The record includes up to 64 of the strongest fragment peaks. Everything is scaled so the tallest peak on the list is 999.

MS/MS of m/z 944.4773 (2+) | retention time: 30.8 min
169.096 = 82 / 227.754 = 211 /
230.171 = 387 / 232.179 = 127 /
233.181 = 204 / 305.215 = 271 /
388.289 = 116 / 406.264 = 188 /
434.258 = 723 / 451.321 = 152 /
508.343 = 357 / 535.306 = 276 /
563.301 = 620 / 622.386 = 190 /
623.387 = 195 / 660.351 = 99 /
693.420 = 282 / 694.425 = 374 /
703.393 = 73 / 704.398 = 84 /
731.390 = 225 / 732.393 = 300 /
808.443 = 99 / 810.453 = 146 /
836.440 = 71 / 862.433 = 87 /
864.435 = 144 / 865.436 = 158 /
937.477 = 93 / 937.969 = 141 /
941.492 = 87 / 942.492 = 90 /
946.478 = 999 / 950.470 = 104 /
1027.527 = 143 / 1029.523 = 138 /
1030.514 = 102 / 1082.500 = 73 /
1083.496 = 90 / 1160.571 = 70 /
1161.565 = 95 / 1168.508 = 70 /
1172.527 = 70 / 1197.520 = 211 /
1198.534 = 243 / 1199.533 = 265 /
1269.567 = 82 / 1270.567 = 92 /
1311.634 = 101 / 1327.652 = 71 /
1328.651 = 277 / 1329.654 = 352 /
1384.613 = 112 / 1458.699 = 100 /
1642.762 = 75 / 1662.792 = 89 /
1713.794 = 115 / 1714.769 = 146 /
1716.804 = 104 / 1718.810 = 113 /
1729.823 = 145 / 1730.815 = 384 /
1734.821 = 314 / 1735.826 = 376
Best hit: (+304.21)-EEPAMSMDANGK(+304.21) (99%)
Elemental formula: C66[13C]14H132N16[15N]4O27S2; Monoisotopic mass: 1886.9363 Da; Bonds covered: 10 of 11; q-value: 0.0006; Protein match: Coatomer subunit beta' (COPB2, P35606); Residues: 302-313; Residues whose order the peaks leave open: S6-M7
Matched peaks:
434.26	b1
563.30	b2
508.34	y2
693.42	y4
535.31	a2
305.22	intact tag
731.39	b4
622.39	y3
406.26	a1
451.32	y1
660.35	b3
808.44	y5
862.43	b5
703.39	a4

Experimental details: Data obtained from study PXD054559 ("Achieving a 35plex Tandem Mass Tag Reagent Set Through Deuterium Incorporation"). Species of origin: Homo sapiens. Sample details: material: cells. Peptides were produced with trypsin as the protease. Fragment ions were generated by HCD.